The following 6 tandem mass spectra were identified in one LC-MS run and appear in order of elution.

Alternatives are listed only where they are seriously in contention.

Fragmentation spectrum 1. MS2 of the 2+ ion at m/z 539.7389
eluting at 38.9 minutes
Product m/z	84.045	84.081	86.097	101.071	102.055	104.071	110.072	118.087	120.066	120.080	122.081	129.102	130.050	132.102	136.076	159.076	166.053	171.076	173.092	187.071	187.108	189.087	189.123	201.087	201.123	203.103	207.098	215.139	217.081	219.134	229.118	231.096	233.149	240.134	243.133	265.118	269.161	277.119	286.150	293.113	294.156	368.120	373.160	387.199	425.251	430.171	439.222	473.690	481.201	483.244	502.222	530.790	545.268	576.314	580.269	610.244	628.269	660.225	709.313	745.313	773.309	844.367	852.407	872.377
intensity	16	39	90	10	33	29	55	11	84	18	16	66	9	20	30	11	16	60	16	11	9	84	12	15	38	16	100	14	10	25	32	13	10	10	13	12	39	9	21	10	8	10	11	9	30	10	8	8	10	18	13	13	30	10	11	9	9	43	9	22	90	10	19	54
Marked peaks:
120.066	y1 +T
207.098	y2 +S
293.113	b2 +YE
430.171	b3 +H
660.225	b5 +DD
773.309	b6 +I
872.377	b7 +V
102.055	y1-H2O
189.087	y2-H2O
265.118	a2
745.313	a6
187.108	internal-VS
201.123	internal-DI-CO
229.118	internal-DI
368.120	internal-HDD
481.201	internal-HDDI
84.045	Imm-E-H2O
86.097	Imm-L/I
110.072	Imm-H
136.076	Imm-Y
Match: YEHDDIVST (prob. 0.99)
Chemical formula: C46H67N11O19
Calculated mass: 1077.4615 Da
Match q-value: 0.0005

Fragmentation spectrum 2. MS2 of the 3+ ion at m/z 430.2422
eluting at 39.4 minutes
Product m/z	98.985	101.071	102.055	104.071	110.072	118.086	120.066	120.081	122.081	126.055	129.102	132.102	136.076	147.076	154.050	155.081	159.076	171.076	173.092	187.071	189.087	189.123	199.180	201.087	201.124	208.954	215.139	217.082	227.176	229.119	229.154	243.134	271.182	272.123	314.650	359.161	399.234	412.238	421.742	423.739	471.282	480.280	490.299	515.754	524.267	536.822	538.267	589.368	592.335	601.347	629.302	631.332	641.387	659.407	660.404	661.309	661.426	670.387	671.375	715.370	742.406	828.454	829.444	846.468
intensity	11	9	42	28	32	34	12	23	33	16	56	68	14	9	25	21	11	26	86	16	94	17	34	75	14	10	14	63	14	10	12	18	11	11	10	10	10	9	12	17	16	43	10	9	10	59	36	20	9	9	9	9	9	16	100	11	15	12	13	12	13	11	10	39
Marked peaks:
132.102	y1 +L
846.468	y7
423.739	y7++
480.280	y8++ +L
536.822	y9++ +I
601.347	y10++ +E
217.082	b2 +SE
243.134	y2-H2O
742.406	y6-NH3
828.454	y7-H2O
829.444	y7-NH3
592.335	y10-H2O++
189.087	a2
101.071	Imm-Q
102.055	Imm-E
Match: SEILSKKQNEL (prob. 0.99)
Chemical formula: C55H97N15O20
Calculated mass: 1287.7034 Da
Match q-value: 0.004
Further peaks fit a co-eluting peptide: AEAVRTTL/2 at m/z 430.75, with b2 201.087, b3 272.123, y4 490.299, y5 589.368, y6 660.404

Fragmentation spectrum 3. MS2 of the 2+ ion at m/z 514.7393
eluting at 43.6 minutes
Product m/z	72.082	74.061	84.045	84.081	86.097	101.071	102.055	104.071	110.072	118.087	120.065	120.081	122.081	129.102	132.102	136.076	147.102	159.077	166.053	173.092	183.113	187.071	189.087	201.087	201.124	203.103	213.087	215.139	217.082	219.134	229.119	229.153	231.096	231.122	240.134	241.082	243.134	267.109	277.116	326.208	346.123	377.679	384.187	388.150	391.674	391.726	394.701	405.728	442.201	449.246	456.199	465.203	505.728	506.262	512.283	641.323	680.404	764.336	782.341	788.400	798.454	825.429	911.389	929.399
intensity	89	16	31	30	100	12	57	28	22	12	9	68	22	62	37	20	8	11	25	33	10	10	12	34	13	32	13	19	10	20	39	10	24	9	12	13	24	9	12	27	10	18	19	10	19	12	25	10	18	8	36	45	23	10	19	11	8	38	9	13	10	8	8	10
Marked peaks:
118.087	y1 +V
384.187	y3 +HE
512.283	y4 +K
641.323	y5 +E
788.400	y6 +F
394.701	y6++
241.082	b2 +(-17.03)-QE
388.150	b3 +F
782.341	b6 +EKH
391.674	b6++
911.389	b7 +E
456.199	b7++
229.119	y2-H2O
764.336	b6-H2O
84.045	a1
213.087	a2
505.728	precursor-H2O++
72.082	Imm-V
84.081	Imm-K-NH3
101.071	Imm-Q
102.055	Imm-E
110.072	Imm-H
120.081	Imm-F
Match: (-17.03)-QEFEKHEV (prob. 0.99)
Chemical formula: C46H65N11O16
Calculated mass: 1027.4611 Da
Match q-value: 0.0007

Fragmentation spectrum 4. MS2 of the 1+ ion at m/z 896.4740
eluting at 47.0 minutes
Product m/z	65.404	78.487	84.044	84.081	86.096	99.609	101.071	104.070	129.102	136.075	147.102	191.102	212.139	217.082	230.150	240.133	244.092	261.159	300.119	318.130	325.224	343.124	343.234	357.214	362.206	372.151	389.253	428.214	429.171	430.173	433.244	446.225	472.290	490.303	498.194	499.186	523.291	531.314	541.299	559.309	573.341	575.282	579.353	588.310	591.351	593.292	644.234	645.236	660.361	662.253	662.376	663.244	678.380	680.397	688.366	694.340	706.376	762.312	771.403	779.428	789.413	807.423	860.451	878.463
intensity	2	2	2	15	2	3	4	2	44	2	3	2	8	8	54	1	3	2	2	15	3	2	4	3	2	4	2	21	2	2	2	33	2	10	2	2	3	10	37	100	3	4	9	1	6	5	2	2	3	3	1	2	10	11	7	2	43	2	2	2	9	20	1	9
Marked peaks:
191.102	y2 +TA
579.353	y5 +KIF
680.397	y6 +T
217.082	b2 +SE
318.130	b3 +T
446.225	b4 +K
559.309	b5 +I
706.376	b6 +F
807.423	b7 +T
433.244	y4-H2O
428.214	b4-H2O
541.299	b5-H2O
688.366	b6-H2O
789.413	b7-H2O
531.314	a5
678.380	a6
779.428	a7
878.463	precursor-H2O
212.139	internal-TK-H2O
230.150	internal-TK
261.159	internal-IF
325.224	internal-TKI-H2O
343.234	internal-TKI
362.206	internal-IFT
389.253	internal-KIF
490.303	internal-TKIF
84.044	Imm-E-H2O
84.081	Imm-K-NH3
86.096	Imm-L/I
Match: SETKIFTA (prob. 0.99)
Chemical formula: C40H65N9O14
Calculated mass: 895.4651 Da
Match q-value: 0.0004

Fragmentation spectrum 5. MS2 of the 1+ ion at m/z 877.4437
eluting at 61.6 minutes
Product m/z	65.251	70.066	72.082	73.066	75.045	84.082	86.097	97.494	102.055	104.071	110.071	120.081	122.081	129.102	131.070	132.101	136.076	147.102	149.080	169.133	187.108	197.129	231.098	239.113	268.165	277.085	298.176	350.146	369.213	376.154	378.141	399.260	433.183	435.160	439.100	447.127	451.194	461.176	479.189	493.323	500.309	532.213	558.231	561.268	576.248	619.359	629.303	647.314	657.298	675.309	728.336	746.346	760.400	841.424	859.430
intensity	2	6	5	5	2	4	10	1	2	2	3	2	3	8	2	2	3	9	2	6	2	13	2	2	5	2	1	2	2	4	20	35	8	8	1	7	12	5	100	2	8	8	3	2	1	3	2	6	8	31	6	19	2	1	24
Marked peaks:
132.101	y1 +L
399.260	y4 +PVA
500.309	y5 +T
378.141	b3 +(-17.03)-QEH
479.189	b4 +T
675.309	b6 +PV
746.346	b7 +A
619.359	y6-H2O
461.176	b4-H2O
558.231	b5-H2O
657.298	b6-H2O
728.336	b7-H2O
350.146	a3
451.194	a4
647.314	a6
859.430	precursor-H2O
169.133	internal-PV-CO
197.129	internal-PV
239.113	internal-HT
268.165	internal-PVA
298.176	internal-TPV
369.213	internal-TPVA
70.066	Imm-P
72.082	Imm-V
86.097	Imm-L/I
102.055	Imm-E
110.071	Imm-H
Match: (-17.03)-QEHTPVAL (prob. 0.99)
Chemical formula: C39H60N10O13
Calculated mass: 876.4341 Da
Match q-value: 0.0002

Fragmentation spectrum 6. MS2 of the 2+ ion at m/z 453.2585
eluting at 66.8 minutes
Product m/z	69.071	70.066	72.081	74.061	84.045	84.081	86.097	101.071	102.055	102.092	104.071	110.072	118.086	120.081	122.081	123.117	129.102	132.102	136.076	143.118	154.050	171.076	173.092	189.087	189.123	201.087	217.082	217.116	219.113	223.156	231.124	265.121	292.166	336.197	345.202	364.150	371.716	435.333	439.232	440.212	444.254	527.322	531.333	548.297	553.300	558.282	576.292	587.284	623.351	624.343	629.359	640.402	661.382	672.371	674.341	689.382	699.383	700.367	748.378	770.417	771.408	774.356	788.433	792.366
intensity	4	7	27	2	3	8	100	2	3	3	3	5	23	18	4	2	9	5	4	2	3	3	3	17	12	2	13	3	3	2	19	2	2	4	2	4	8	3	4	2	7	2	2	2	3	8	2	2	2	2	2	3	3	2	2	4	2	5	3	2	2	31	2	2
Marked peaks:
118.086	y1 +V
189.123	y2 +A
336.197	y3 +F
788.433	b7
439.232	b4-H2O
440.212	b4-NH3
553.300	b5-NH3
699.383	b6-H2O
700.367	b6-NH3
770.417	b7-H2O
771.408	b7-NH3
101.071	a1
444.254	precursor-H2O++
219.113	internal-FA
72.081	Imm-V
84.045	Imm-E-H2O
84.081	Imm-K-NH3
86.097	Imm-L/I
102.055	Imm-E
120.081	Imm-F
Match: QEKALFAV (prob. 0.90)
Chemical formula: C42H68N10O12
Calculated mass: 904.5018 Da
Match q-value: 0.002

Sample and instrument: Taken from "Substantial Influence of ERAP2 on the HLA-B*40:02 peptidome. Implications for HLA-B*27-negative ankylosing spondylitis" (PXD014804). The origin of the sample is Homo sapiens. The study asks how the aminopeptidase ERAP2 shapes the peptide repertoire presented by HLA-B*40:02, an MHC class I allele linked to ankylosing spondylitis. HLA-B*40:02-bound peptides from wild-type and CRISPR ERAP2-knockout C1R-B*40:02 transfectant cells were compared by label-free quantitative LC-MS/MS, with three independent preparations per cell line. The samples were not digested with a protease. Fragmentation by HCD; spectra measured on Q Exactive.